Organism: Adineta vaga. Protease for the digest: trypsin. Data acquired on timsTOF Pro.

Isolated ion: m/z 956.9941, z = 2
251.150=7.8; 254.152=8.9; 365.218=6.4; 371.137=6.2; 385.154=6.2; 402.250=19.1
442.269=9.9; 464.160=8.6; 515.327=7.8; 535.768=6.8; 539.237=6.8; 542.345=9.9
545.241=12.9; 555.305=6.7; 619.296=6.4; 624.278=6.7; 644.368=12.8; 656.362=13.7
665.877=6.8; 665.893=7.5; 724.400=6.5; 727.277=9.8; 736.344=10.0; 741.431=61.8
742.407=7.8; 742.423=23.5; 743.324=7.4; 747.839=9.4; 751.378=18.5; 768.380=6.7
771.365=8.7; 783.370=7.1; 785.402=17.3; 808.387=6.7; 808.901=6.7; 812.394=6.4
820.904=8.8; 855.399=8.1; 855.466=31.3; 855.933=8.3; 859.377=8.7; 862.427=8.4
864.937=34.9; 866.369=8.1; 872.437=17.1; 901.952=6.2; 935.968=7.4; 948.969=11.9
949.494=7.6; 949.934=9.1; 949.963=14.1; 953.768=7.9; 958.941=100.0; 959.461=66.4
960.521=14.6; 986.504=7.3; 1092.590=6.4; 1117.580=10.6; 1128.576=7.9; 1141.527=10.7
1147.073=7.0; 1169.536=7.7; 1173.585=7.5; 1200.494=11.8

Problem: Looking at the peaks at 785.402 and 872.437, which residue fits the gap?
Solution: The match is serine (S): gap 87.035, residue mass 87.032.

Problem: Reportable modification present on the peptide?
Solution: No, nothing to report.

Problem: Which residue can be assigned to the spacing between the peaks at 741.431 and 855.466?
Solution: For a gap of 114.035, the match is asparagine (N), with residue mass 114.043.

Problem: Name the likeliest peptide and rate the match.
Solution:
* AILDKDESWNPELINR [0.90]
* AIIDKDESWNPELINR [0.10]
Leucine and isoleucine cannot be told apart here.

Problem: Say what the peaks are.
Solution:
741.431: y6
864.937: y14++
855.466: y7
402.250: y3
785.402: b7
872.437: b8
656.362: b6
644.368: y5
855.933: y14-H2O++
855.399: b8-NH3
1128.576: y9
515.327: y4
768.380: b7-NH3
808.387: y13++
724.400: y6-NH3

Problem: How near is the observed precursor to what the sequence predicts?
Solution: Computed m/z 956.9918, giving +2.4 ppm error.

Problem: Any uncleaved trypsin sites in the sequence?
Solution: Number missed: 1, directly after K5.

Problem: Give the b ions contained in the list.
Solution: b6, b7 and b8.